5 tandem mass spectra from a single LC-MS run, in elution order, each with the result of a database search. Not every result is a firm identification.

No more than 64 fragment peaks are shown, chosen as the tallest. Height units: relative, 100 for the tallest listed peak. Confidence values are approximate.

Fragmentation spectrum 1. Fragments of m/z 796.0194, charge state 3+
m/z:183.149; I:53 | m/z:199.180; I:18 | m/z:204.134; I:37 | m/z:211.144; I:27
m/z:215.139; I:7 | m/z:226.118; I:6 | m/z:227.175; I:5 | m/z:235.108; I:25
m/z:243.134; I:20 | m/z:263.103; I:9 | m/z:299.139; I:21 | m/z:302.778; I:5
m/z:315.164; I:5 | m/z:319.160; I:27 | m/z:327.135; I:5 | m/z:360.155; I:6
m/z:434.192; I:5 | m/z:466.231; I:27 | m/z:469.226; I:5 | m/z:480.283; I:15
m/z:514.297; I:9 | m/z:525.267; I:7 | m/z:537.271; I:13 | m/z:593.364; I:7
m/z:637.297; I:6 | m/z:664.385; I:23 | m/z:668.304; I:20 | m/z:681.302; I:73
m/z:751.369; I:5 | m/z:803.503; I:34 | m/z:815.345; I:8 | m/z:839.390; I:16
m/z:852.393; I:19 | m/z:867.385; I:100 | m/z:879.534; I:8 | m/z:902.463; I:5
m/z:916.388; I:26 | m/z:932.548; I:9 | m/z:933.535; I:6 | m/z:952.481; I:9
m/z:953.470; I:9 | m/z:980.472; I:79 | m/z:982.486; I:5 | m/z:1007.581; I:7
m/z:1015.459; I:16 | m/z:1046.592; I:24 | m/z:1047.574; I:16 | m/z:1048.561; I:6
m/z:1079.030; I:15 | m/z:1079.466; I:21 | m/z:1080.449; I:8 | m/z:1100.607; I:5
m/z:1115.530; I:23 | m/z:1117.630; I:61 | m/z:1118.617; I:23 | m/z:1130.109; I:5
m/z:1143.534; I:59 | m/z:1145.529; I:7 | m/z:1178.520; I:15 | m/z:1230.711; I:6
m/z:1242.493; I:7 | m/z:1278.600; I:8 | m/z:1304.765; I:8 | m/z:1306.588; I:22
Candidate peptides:
- DRTTYTELYYYTM(+15.99)MAFDGK selected as M+1 | fairly high
Residues whose order the peaks leave open: D1-Y5, T6-E7, G18-K19
Assigned peaks:
m/z:183.149; I:53; label:? | m/z:199.180; I:18; label:? | m/z:204.134; I:37; label:y2 | m/z:211.144; I:27; label:?
m/z:215.139; I:7; label:? | m/z:226.118; I:6; label:? | m/z:227.175; I:5; label:? | m/z:235.108; I:25; label:?
m/z:243.134; I:20; label:? | m/z:263.103; I:9; label:? | m/z:299.139; I:21; label:? | m/z:302.778; I:5; label:?
m/z:315.164; I:5; label:? | m/z:319.160; I:27; label:y3 | m/z:327.135; I:5; label:? | m/z:360.155; I:6; label:?
m/z:434.192; I:5; label:b7++ | m/z:466.231; I:27; label:y4 | m/z:469.226; I:5; label:? | m/z:480.283; I:15; label:?
m/z:514.297; I:9; label:? | m/z:525.267; I:7; label:? | m/z:537.271; I:13; label:y5 | m/z:593.364; I:7; label:?
m/z:637.297; I:6; label:b5 | m/z:664.385; I:23; label:? | m/z:668.304; I:20; label:y6 | m/z:681.302; I:73; label:?
m/z:751.369; I:5; label:? | m/z:803.503; I:34; label:? | m/z:815.345; I:8; label:y7 | m/z:839.390; I:16; label:a7
m/z:852.393; I:19; label:y8-CH4SO | m/z:867.385; I:100; label:b7 | m/z:879.534; I:8; label:? | m/z:902.463; I:5; label:?
m/z:916.388; I:26; label:y8 | m/z:932.548; I:9; label:? | m/z:933.535; I:6; label:? | m/z:952.481; I:9; label:?
m/z:953.470; I:9; label:? | m/z:980.472; I:79; label:b8 | m/z:982.486; I:5; label:? | m/z:1007.581; I:7; label:?
m/z:1015.459; I:16; label:y9-CH4SO | m/z:1046.592; I:24; label:? | m/z:1047.574; I:16; label:? | m/z:1048.561; I:6; label:?
m/z:1079.030; I:15; label:? | m/z:1079.466; I:21; label:y9 | m/z:1080.449; I:8; label:? | m/z:1100.607; I:5; label:?
m/z:1115.530; I:23; label:? | m/z:1117.630; I:61; label:? | m/z:1118.617; I:23; label:? | m/z:1130.109; I:5; label:?
m/z:1143.534; I:59; label:b9 | m/z:1145.529; I:7; label:? | m/z:1178.520; I:15; label:y10-CH4SO | m/z:1230.711; I:6; label:?
m/z:1242.493; I:7; label:y10 | m/z:1278.600; I:8; label:a10 | m/z:1304.765; I:8; label:? | m/z:1306.588; I:22; label:b10

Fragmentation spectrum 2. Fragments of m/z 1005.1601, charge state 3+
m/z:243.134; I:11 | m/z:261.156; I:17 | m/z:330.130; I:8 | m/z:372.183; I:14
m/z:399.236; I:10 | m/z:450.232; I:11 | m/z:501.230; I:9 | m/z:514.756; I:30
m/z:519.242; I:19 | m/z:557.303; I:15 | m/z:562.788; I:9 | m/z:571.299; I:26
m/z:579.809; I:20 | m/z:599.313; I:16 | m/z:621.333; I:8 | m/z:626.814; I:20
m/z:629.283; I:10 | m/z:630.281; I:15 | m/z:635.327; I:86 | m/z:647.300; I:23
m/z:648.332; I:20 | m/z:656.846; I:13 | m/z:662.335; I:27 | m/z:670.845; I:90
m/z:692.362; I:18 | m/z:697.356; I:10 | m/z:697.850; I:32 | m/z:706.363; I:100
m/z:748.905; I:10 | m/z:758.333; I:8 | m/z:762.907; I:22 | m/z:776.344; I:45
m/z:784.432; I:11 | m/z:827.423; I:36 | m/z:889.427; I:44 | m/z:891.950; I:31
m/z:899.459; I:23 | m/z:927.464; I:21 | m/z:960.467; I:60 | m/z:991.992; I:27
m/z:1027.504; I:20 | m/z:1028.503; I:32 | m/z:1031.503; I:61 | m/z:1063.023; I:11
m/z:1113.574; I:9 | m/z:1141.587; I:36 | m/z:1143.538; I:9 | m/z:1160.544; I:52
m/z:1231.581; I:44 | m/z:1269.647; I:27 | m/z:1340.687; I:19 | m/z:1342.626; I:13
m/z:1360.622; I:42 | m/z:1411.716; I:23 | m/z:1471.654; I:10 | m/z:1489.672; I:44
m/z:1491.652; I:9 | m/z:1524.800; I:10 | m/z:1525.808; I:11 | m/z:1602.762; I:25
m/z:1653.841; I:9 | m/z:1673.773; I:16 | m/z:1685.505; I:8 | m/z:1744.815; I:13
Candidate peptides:
- RLEAEK(+57.02)DELQAALEEAEAALEQEENK | fairly high
Mass error: +2.0 ppm
Residues whose order the peaks leave open: R1-E3, A4-E5, N25-K26
Assigned peaks:
m/z:243.134; I:11; label:internal-LE | m/z:261.156; I:17; label:y2 | m/z:330.130; I:8; label:internal-EAE | m/z:372.183; I:14; label:y3-H2O
m/z:399.236; I:10; label:b3 | m/z:450.232; I:11; label:b7++ | m/z:501.230; I:9; label:y4-H2O | m/z:514.756; I:30; label:b8++
m/z:519.242; I:19; label:y4 | m/z:557.303; I:15; label:? | m/z:562.788; I:9; label:b9-NH3++ | m/z:571.299; I:26; label:b9++
m/z:579.809; I:20; label:? | m/z:599.313; I:16; label:b5 | m/z:621.333; I:8; label:? | m/z:626.814; I:20; label:b10-NH3++
m/z:629.283; I:10; label:y5-H2O | m/z:630.281; I:15; label:y5-NH3 | m/z:635.327; I:86; label:b10++ | m/z:647.300; I:23; label:y5
m/z:648.332; I:20; label:? | m/z:656.846; I:13; label:? | m/z:662.335; I:27; label:b11-NH3++ | m/z:670.845; I:90; label:b11++
m/z:692.362; I:18; label:? | m/z:697.356; I:10; label:b12-H2O++ | m/z:697.850; I:32; label:b12-NH3++ | m/z:706.363; I:100; label:b12++
m/z:748.905; I:10; label:? | m/z:758.333; I:8; label:y6-H2O | m/z:762.907; I:22; label:b13++ | m/z:776.344; I:45; label:y6
m/z:784.432; I:11; label:b6 | m/z:827.423; I:36; label:b14++ | m/z:889.427; I:44; label:y7 | m/z:891.950; I:31; label:b15++
m/z:899.459; I:23; label:b7 | m/z:927.464; I:21; label:b16++ | m/z:960.467; I:60; label:y8 | m/z:991.992; I:27; label:b17++
m/z:1027.504; I:20; label:b18++ | m/z:1028.503; I:32; label:b8 | m/z:1031.503; I:61; label:y9 | m/z:1063.023; I:11; label:b19++
m/z:1113.574; I:9; label:? | m/z:1141.587; I:36; label:b9 | m/z:1143.538; I:9; label:? | m/z:1160.544; I:52; label:y10
m/z:1231.581; I:44; label:y11 | m/z:1269.647; I:27; label:b10 | m/z:1340.687; I:19; label:b11 | m/z:1342.626; I:13; label:y12-H2O
m/z:1360.622; I:42; label:y12 | m/z:1411.716; I:23; label:b12 | m/z:1471.654; I:10; label:y13-H2O | m/z:1489.672; I:44; label:y13
m/z:1491.652; I:9; label:? | m/z:1524.800; I:10; label:b13 | m/z:1525.808; I:11; label:b13 isotope | m/z:1602.762; I:25; label:y14
m/z:1653.841; I:9; label:b14 | m/z:1673.773; I:16; label:y15 | m/z:1685.505; I:8; label:? | m/z:1744.815; I:13; label:y16

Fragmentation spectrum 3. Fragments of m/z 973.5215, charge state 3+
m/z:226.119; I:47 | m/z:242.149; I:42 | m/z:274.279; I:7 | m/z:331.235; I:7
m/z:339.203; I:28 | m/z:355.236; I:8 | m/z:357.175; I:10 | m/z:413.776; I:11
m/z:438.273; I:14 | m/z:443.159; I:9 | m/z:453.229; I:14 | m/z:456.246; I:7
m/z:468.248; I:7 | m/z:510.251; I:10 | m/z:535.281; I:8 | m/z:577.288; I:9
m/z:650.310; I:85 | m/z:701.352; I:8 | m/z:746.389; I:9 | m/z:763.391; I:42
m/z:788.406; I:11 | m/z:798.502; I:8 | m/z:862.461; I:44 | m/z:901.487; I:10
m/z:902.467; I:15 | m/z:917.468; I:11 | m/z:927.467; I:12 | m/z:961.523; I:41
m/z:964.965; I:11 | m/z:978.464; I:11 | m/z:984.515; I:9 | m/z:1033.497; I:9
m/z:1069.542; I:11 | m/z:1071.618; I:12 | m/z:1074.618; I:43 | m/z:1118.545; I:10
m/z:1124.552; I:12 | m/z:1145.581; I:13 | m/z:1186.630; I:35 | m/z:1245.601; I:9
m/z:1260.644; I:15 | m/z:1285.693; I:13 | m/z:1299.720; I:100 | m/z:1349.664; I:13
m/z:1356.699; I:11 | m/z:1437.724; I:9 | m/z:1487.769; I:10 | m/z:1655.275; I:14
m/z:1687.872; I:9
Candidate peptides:
- LQDVFNTVGSDSIQLPQIVVLGSQSSGK selected as M+2 | fairly high
Residues whose order the peaks leave open: L1-Q2, F5-V8, G9-L15, P16-Q17, G22-K28
Assigned peaks:
m/z:226.119; I:47; label:internal-PQ | m/z:242.149; I:42; label:b2 | m/z:274.279; I:7; label:? | m/z:331.235; I:7; label:?
m/z:339.203; I:28; label:internal-QLP | m/z:355.236; I:8; label:internal-IQL | m/z:357.175; I:10; label:b3 | m/z:413.776; I:11; label:?
m/z:438.273; I:14; label:internal-PQIV | m/z:443.159; I:9; label:? | m/z:453.229; I:14; label:? | m/z:456.246; I:7; label:b4
m/z:468.248; I:7; label:? | m/z:510.251; I:10; label:? | m/z:535.281; I:8; label:? | m/z:577.288; I:9; label:?
m/z:650.310; I:85; label:y7 | m/z:701.352; I:8; label:? | m/z:746.389; I:9; label:? | m/z:763.391; I:42; label:y8
m/z:788.406; I:11; label:? | m/z:798.502; I:8; label:? | m/z:862.461; I:44; label:y9 | m/z:901.487; I:10; label:?
m/z:902.467; I:15; label:? | m/z:917.468; I:11; label:b8 | m/z:927.467; I:12; label:? | m/z:961.523; I:41; label:y10
m/z:964.965; I:11; label:? | m/z:978.464; I:11; label:? | m/z:984.515; I:9; label:? | m/z:1033.497; I:9; label:?
m/z:1069.542; I:11; label:? | m/z:1071.618; I:12; label:? | m/z:1074.618; I:43; label:y11 | m/z:1118.545; I:10; label:?
m/z:1124.552; I:12; label:? | m/z:1145.581; I:13; label:? | m/z:1186.630; I:35; label:? | m/z:1245.601; I:9; label:?
m/z:1260.644; I:15; label:? | m/z:1285.693; I:13; label:? | m/z:1299.720; I:100; label:y13 | m/z:1349.664; I:13; label:?
m/z:1356.699; I:11; label:? | m/z:1437.724; I:9; label:? | m/z:1487.769; I:10; label:? | m/z:1655.275; I:14; label:?
m/z:1687.872; I:9; label:?

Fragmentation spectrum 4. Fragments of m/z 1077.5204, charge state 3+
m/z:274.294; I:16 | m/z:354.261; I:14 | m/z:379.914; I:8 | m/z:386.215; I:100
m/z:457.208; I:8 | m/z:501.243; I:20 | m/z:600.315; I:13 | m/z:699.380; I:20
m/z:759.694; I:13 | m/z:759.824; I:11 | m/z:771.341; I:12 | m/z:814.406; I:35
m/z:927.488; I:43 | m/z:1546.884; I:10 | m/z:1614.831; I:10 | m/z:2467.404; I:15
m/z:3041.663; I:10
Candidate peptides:
- ALGYDLPMVEEGQPDPEFEAILDVVDPNR selected as M+2 | low
Assigned peaks:
m/z:274.294; I:16; label:? | m/z:354.261; I:14; label:? | m/z:379.914; I:8; label:? | m/z:386.215; I:100; label:y3
m/z:457.208; I:8; label:? | m/z:501.243; I:20; label:y4 | m/z:600.315; I:13; label:y5 | m/z:699.380; I:20; label:y6
m/z:759.694; I:13; label:? | m/z:759.824; I:11; label:? | m/z:771.341; I:12; label:? | m/z:814.406; I:35; label:y7
m/z:927.488; I:43; label:y8 | m/z:1546.884; I:10; label:? | m/z:1614.831; I:10; label:? | m/z:2467.404; I:15; label:?
m/z:3041.663; I:10; label:?

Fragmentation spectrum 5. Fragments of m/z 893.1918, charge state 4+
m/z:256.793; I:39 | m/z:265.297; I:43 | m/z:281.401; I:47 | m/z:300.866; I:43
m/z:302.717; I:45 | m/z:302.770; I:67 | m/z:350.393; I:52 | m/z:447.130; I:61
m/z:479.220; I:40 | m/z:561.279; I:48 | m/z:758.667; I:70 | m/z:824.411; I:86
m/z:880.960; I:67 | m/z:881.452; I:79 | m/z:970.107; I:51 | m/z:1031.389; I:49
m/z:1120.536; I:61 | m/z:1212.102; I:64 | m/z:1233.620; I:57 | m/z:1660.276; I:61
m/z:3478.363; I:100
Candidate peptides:
- EVQQNFAESLGYAEEIIWDLLSHEQHDVLR selected as M+1 | low
Assigned peaks:
m/z:256.793; I:39; label:? | m/z:265.297; I:43; label:? | m/z:281.401; I:47; label:? | m/z:300.866; I:43; label:?
m/z:302.717; I:45; label:? | m/z:302.770; I:67; label:? | m/z:350.393; I:52; label:? | m/z:447.130; I:61; label:?
m/z:479.220; I:40; label:? | m/z:561.279; I:48; label:? | m/z:758.667; I:70; label:? | m/z:824.411; I:86; label:y13++
m/z:880.960; I:67; label:y14++ | m/z:881.452; I:79; label:? | m/z:970.107; I:51; label:? | m/z:1031.389; I:49; label:?
m/z:1120.536; I:61; label:y9 | m/z:1212.102; I:64; label:y20++ | m/z:1233.620; I:57; label:y10 | m/z:1660.276; I:61; label:?
m/z:3478.363; I:100; label:?

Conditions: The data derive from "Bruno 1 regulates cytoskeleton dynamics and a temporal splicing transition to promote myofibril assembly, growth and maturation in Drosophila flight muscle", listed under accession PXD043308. The sample was prepared from Drosophila melanogaster. Experimental condition: material: flight muscle. The peptides result from digestion with trypsin. Acquisition: HCD on Q Exactive HF.